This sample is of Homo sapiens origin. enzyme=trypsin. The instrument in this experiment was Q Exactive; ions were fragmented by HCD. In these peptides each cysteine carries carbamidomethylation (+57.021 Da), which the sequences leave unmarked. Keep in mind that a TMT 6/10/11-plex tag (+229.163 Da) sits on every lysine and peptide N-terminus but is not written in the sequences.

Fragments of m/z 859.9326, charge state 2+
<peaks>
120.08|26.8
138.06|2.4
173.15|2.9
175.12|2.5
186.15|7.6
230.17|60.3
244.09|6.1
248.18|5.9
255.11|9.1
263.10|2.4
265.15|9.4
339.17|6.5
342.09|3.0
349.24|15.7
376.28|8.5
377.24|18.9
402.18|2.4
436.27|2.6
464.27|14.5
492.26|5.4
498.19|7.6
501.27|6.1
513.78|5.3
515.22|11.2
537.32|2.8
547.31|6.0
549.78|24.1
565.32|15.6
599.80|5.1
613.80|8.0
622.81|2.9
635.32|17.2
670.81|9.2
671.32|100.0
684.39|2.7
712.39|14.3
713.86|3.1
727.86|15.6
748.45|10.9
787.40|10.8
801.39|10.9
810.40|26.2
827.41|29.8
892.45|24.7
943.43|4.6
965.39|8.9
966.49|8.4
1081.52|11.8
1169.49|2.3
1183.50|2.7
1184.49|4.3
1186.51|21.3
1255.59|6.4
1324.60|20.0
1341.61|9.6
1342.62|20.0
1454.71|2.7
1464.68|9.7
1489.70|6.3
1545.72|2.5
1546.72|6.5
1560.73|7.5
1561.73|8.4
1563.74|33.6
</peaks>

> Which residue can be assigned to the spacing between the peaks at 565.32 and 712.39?
Delta = 147.07; match: phenylalanine (F) (residue mass 147.07).

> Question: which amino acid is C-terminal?
That is valine (V).

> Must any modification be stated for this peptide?
No reportable modification.

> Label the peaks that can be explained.
265.15 -> y2; 892.45 -> y7; 1255.59 -> y10; 1342.62 -> y11; 377.24 -> b1; 464.27 -> b2; 565.32 -> b3; 712.39 -> b4; 827.41 -> b5; 492.26 -> b6++; 549.78 -> b7++; 613.80 -> b8++; 671.32 -> b9++; 1454.71 -> b10; 727.86 -> b10++; 801.39 -> b11++; 547.31 -> b3-H2O; 966.49 -> b6-NH3; 1081.52 -> b7-NH3; 1324.60 -> b9-NH3; 349.24 -> a1; 436.27 -> a2; 537.32 -> a3; 684.39 -> a4; 244.09 -> int(DQ); 263.10 -> int(FD); 515.22 -> int(DRDQ); 120.08 -> imm F; 230.17 -> tag ion

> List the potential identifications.
FSTFDRDQDLFV
Match confidence: almost certain
Not ruled out: nothing close

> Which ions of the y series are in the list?
y2, y7, y10 and y11.

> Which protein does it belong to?
Microfibril-associated glycoprotein 4 (MFAP4, P55083), residues 185 to 196.